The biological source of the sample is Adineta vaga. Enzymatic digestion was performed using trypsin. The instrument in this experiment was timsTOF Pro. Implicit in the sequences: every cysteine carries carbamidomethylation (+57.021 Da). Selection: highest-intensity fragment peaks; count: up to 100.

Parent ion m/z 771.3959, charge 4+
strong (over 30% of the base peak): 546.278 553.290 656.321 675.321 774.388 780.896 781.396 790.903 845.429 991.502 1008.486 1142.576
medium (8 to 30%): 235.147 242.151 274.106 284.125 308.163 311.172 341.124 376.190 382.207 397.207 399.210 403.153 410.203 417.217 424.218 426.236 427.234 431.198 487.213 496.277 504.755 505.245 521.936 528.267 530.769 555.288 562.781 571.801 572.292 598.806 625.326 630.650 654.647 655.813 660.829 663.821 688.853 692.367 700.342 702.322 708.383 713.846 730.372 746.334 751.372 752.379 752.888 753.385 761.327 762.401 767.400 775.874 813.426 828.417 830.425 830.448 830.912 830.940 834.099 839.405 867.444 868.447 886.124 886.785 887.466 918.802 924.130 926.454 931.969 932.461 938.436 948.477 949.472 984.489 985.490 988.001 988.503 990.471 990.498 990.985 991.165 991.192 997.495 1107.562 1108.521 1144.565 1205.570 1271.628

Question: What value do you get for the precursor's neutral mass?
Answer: Computed: 3081.554 Da. Method: (m/z − 1.00728) × 4.

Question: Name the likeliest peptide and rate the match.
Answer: LGAANGTTVSHVSDIVGPEGLVYAVEFSHR [near certain, 99%]

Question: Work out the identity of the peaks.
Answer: {"b3": 242.15, "internal GPE": 284.13, "internal VEF": 376.19, "internal PEGL": 397.21, "y3": 399.21, "b5-NH3": 410.20, "b5": 427.23, "internal PEGLV": 496.28, "y8 2+": 504.76, "y4-H2O": 528.27, "y4": 546.28, "b14 2+": 655.81, "y5": 675.32, "y13 2+": 752.38, "b16-H2O 2+": 752.89, "b16-NH3 2+": 753.39, "b9-H2O": 767.40, "y6": 774.39, "y14 2+": 780.90, "b17-H2O 2+": 781.40, "y15 2+": 830.43, "y7": 845.43, "y25 3+": 886.12, "y26 3+": 924.13, "b20 2+": 931.97, "y18 2+": 988.00, "b21 2+": 988.50, "y8-H2O": 990.47, "y29 3+": 990.50, "b11-H2O": 991.50, "y8": 1008.49, "y9": 1107.56}

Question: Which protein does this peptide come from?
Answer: rRNA 2'-O-methyltransferase fibrillarin (EDS130_LOCUS13119, A0A814E922, Adineta ricciae), residues 150 to 179 (shared; other genes: 1).

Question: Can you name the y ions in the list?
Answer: y3, y4, y5, y6, y7, y8, y9, y13, y14, y15, y18, y25, y26 and y29.

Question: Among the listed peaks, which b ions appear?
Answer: b3, b5, b14, b20 and b21.